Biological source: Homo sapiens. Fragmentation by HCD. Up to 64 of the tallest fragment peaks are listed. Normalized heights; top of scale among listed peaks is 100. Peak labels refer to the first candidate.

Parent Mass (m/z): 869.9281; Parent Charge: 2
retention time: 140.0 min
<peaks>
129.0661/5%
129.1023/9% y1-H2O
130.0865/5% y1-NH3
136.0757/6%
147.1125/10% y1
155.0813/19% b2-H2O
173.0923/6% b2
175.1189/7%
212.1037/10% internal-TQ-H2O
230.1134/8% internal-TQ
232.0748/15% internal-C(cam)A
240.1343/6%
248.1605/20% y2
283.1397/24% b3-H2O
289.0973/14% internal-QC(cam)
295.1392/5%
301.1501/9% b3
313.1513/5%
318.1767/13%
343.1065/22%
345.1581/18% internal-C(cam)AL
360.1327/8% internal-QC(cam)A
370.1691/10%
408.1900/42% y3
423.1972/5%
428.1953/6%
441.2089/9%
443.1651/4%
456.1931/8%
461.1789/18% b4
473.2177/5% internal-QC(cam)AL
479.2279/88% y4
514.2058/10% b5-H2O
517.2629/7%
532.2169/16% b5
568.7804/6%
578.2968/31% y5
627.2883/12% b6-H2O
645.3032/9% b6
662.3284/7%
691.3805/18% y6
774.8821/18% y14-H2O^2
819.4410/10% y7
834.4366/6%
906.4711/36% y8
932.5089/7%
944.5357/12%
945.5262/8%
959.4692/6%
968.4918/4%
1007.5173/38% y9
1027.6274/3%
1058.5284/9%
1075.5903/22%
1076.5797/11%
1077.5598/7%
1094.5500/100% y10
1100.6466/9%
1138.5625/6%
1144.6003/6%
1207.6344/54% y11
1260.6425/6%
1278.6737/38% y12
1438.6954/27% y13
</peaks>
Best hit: ATQC(cam)ALSTSQLVAC(cam)TK
Assignment confidence: 0.99
Modifications: carbamidomethylation on C4 and carbamidomethylation on C14 | Elemental formula: C70H123N21O26S2 | Monoisotopic mass: 1737.8390 Da | Precursor error: +1.5 ppm | Protein match: Talin-1 (TLN1, Q9Y490) | Residues: 706-721 | Observed mass: 1737.842 Da